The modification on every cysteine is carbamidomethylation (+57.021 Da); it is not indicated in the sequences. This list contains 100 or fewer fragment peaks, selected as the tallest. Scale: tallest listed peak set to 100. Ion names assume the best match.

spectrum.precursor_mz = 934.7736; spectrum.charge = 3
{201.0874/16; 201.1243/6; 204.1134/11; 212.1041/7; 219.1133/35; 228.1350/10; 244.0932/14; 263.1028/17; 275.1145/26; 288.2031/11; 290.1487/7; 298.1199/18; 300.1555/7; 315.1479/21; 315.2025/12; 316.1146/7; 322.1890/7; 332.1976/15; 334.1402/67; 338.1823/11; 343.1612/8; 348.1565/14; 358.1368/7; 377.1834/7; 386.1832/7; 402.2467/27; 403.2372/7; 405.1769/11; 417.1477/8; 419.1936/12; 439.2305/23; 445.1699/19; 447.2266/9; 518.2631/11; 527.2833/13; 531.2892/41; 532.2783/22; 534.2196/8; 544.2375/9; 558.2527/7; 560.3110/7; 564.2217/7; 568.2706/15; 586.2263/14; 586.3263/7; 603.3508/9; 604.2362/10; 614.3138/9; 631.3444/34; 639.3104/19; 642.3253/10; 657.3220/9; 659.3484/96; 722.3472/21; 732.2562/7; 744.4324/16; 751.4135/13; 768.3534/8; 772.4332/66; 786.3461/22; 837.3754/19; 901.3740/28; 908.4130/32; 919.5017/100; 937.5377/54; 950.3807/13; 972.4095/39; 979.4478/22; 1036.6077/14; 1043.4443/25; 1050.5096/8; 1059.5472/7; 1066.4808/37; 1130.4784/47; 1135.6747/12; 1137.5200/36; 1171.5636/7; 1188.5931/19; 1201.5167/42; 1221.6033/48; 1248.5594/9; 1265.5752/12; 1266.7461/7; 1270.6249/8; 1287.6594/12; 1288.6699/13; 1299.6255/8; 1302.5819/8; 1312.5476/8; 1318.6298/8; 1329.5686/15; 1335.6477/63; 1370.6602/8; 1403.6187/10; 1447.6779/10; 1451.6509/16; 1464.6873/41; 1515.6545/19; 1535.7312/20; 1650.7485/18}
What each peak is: 290.1487 -> AFA internal, 300.1555 -> AEV internal, 332.1976 -> b3, 338.1823 -> y2, 343.1612 -> NEV internal, 348.1565 -> FAE internal, 358.1368 -> NNE internal, 386.1832 -> WQA internal, 403.2372 -> b4, 419.1936 -> AFAE internal, 439.2305 -> y3, 445.1699 -> SNNE internal, 447.2266 -> FAEV internal, 532.2783 -> b5, 568.2706 -> y4, 603.3508 -> a6, 631.3444 -> b6, 639.3104 -> y5, 722.3472 -> y6-64, 744.4324 -> b7, 786.3461 -> y6, 837.3754 -> y7-64, 901.3740 -> y7, 908.4130 -> y8-64, 972.4095 -> y8, 979.4478 -> y9-64, 1043.4443 -> y9, 1059.5472 -> b10, 1066.4808 -> y10-64, 1130.4784 -> y10, 1137.5200 -> y11-64, 1171.5636 -> b11-17, 1188.5931 -> b11, 1201.5167 -> y11, 1265.5752 -> y12-64, 1270.6249 -> b12-17, 1287.6594 -> b12, 1288.6699 -> b12 iso1, 1312.5476 -> y12-17, 1329.5686 -> y12, 1451.6509 -> y13-64, 1515.6545 -> y13
Ranked matches:
#1 LAFAEVLSNNEVWQASAADM(ox)AETYR (confidence 99%)
Modifications: oxidation on M20
Chemical formula: C122H184N32O42S
Mass error: +0.8 ppm
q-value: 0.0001
Protein: NmrA-like domain-containing protein (CHLRE_02g142146v5, A8JDK2)
Residues: 307-331
Observed mass: 2801.299 Da

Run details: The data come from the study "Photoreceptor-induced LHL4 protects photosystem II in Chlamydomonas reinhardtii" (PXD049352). Sample origin: Chlamydomonas reinhardtii. The protein sample was treated with trypsin for digestion. Data acquired on Orbitrap Exploris 480.